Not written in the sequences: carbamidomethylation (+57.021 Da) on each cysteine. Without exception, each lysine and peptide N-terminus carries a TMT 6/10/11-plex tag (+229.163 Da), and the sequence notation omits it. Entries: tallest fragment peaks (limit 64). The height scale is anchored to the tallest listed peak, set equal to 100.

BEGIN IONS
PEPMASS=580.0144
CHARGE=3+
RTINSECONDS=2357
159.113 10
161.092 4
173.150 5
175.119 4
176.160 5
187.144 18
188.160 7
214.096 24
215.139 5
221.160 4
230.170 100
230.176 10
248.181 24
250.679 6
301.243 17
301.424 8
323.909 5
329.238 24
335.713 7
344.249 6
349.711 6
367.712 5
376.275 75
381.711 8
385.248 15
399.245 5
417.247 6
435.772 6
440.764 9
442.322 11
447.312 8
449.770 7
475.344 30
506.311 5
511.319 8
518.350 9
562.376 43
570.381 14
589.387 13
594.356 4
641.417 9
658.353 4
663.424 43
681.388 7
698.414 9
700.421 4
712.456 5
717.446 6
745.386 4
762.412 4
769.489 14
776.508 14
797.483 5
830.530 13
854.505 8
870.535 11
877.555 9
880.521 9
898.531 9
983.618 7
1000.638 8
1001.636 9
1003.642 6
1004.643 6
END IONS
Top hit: RAAM[+15.9949]SVTLTSVK
P(correct): 0.99
PTMs: oxidation on M4
Elemental formula: C69[13C]8H138N18[15N]2O22S
Precursor error: -0.6 ppm
Bond coverage: 7 of 11
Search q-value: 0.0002
From protein: Sorbin and SH3 domain-containing protein 2 (Sorbs2, Q3UTJ2)
Species: Mus musculus
Order not shown by the fragments: R1-S5
Fragment matches:
  230.170 tag ion
  376.275 y1
  663.424 y4
  562.376 y3
  475.344 y2
  776.508 y5
  698.414 b5-64
  877.555 y6
  898.531 b7-64
  511.319 b3-17
  381.711 b5^2+
  797.483 b6-64
  745.386 b5-17
  658.353 b4-17
  762.412 b5
Apparently also in the isolation window: VLQAAAK (2+), giving b2 442.322, y2 447.312, y3 518.350, b3 570.381, y4 589.387, b4 641.417, b5 712.456, y5 717.446, y6 830.530

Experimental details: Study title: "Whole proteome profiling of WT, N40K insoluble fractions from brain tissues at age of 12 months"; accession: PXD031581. The sample was sourced from Mus musculus. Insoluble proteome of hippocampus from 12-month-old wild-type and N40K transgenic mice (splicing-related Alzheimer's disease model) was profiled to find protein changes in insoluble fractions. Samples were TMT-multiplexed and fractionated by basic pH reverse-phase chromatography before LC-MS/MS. Proteins were proteolysed with trypsin. The measurements used Q Exactive HF as the mass spectrometer and HCD for fragmentation.